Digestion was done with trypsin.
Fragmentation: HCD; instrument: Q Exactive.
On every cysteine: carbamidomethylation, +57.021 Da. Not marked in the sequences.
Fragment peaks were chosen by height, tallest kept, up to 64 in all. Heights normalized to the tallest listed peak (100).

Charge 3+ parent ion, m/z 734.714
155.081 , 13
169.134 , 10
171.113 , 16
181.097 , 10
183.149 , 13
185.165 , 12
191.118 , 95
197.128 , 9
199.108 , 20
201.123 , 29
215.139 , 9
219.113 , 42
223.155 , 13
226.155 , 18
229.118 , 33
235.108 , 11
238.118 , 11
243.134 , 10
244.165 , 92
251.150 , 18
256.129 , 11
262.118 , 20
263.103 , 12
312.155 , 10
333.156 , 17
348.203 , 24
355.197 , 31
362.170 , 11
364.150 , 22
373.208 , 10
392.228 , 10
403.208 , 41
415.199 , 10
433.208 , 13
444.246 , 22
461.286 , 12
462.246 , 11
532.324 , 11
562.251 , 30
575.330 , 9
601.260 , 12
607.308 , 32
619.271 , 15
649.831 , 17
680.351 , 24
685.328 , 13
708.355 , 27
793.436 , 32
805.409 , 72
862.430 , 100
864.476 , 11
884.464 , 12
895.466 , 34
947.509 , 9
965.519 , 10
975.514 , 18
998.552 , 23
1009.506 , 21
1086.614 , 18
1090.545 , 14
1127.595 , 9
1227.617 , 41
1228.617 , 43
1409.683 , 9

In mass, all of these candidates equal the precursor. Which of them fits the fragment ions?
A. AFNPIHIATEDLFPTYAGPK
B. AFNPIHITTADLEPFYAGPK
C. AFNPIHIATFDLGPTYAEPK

Choice C (AFNPIHIATFDLGPTYAEPK). The b and y ion matches total 8 for A, 6 for B and 18 for C.

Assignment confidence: very high, 99%
Labelled peaks:
ion	m/z
internal GP	155.081
internal LG	171.113
internal PT-H2O	181.097
a2	191.118
internal PT	199.108
internal DL-CO	201.123
b2	219.113
internal IH-CO	223.155
y2-H2O	226.155
internal DL	229.118
internal YA	235.108
internal GPT-H2O	238.118
y2	244.165
internal IH	251.150
internal GPT	256.129
internal FN	262.118
internal FD	263.103
b3	333.156
internal PIH	348.203
y3-H2O	355.197
internal PTY	362.170
internal TFD	364.150
y3	373.208
y7(2+)	403.208
internal FDLG	433.208
y4	444.246
internal PIHI	461.286
internal NPIH	462.246
internal PIHIA	532.324
internal PTYAE	562.251
y5	607.308
b6	680.351
y6	708.355
b7	793.436
y7	805.409
y8	862.430
b8	864.476
b9-H2O	947.509
b9	965.519
y9	975.514
y10	1090.545
b11	1227.617
b11 isotope	1228.617
y13	1409.683